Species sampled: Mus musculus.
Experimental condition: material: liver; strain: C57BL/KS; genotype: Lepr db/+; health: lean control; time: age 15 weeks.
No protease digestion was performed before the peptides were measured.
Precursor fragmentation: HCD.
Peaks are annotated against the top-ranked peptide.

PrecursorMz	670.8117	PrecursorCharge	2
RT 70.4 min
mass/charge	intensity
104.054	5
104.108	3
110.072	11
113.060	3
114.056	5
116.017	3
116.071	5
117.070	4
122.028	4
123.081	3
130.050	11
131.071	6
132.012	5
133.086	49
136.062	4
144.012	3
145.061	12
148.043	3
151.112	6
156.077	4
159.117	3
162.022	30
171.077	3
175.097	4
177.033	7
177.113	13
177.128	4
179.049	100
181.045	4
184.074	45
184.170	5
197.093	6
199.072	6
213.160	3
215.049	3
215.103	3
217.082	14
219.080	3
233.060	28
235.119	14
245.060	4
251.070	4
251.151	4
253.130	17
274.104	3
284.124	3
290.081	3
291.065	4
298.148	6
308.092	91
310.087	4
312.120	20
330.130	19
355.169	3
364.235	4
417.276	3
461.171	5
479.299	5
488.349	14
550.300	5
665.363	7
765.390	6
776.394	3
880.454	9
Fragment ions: 116.07 = y1; 253.13 = y2; 479.30 = y4; 665.36 = y6; 880.45 = y8; 114.06 = b1; 215.10 = b2; 330.13 = b3; 461.17 = b4; 235.12 = y2-H2O; 776.39 = y7-NH3; 197.09 = b2-H2O; 312.12 = b3-H2O; 104.05 = imm. M; 110.07 = imm. H
Peptide call: [Acetyl]-ATDMSQGELIHP (prob. 99%)
Modified residues: acetylation on the N-terminus | Monoisotopic mass: 1339.6078 Da | Measured neutral mass: 1339.609 Da | Residues whose order the peaks leave open: S5-Q6, G7-E8